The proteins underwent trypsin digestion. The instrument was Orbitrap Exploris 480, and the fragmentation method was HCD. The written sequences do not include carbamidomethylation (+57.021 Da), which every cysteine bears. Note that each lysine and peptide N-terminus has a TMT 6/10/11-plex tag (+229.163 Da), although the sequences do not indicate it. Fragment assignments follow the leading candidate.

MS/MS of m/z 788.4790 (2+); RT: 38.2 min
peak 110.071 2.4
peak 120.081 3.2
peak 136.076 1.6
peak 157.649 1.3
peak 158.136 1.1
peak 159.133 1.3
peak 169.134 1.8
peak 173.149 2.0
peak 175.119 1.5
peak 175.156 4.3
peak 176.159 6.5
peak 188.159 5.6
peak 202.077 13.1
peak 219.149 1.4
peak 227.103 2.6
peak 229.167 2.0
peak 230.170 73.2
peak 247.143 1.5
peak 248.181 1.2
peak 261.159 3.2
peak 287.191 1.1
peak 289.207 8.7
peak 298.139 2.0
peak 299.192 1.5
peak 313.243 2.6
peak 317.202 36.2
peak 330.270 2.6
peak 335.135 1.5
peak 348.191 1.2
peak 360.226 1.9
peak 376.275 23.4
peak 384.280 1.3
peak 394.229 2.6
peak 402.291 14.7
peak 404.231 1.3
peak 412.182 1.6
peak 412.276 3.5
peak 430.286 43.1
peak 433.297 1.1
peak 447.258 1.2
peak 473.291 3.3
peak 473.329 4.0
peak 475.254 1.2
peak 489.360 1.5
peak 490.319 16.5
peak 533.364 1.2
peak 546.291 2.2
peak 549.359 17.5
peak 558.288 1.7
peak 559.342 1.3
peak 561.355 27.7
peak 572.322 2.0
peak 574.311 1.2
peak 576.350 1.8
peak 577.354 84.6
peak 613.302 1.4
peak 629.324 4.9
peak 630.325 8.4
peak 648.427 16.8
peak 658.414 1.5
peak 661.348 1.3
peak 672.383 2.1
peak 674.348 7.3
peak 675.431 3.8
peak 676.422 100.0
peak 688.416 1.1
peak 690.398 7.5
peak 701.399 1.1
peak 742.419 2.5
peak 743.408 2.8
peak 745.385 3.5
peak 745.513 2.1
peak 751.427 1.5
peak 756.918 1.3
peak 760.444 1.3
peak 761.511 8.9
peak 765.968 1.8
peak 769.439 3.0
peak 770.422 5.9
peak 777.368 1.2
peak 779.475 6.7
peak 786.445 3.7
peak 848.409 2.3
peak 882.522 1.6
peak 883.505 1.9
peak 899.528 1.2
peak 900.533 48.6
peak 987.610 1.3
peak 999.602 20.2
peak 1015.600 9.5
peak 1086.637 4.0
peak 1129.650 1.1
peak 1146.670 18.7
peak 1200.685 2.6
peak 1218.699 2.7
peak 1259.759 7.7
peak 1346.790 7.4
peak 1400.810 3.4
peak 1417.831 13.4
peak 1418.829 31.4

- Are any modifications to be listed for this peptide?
  No, there is none to report.

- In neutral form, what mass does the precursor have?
  Neutral mass = 2 × (m/z − 1.00728) = 1574.943 Da.

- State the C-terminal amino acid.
  Lysine (K).

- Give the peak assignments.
  376.275 (y1 +K), 490.319 (y2 +N), 561.355 (y3 +A), 690.398 (y4 +E), 394.229 (y5++ +P), 900.533 (y6 +L), 999.602 (y7 +V), 1146.670 (y8 +F), 1259.759 (y9 +L), 317.202 (b1 +S), 430.286 (b2 +L), 577.354 (b3 +F), 676.422 (b4 +V), 1015.600 (b7 +LPE), 1086.637 (b8 +A), 1200.685 (b9 +N), 473.291 (y2-NH3), 672.383 (y4-H2O), 769.439 (y5-H2O), 770.422 (y5-NH3), 882.522 (y6-H2O), 883.505 (y6-NH3), 1129.650 (y8-NH3), 412.276 (b2-H2O), 559.342 (b3-H2O), 658.414 (b4-H2O), 289.207 (a1), 402.291 (a2), 549.359 (a3), 648.427 (a4), 987.610 (a7), 779.475 (prec-H2O++), 219.149 (FV-CO internal), 227.103 (PE internal), 247.143 (FV internal), 261.159 (LF internal), 298.139 (PEA internal), 360.226 (LFV internal), 412.182 (PEAN internal), 120.081 (Imm-F), 230.170 (tag ion)

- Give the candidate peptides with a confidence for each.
  1) SLFVLPEANK (confident)

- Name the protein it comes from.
  Large ribosomal subunit protein uL4 (rplD, A0A411DNH6, Chryseobacterium indologenes), residues 153 to 162; the same sequence is also encoded elsewhere (other genes: 1).

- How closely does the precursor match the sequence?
  Referenced to the computed m/z of 788.4792, the error is -0.2 ppm.

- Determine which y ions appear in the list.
  y1, y2, y3, y4, y5, y6, y7, y8 and y9.

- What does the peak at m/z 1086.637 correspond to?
  You are looking at b8 at m/z 1086.637, which corresponds to the first 8 residues (SLFVLPEA), charge 1+.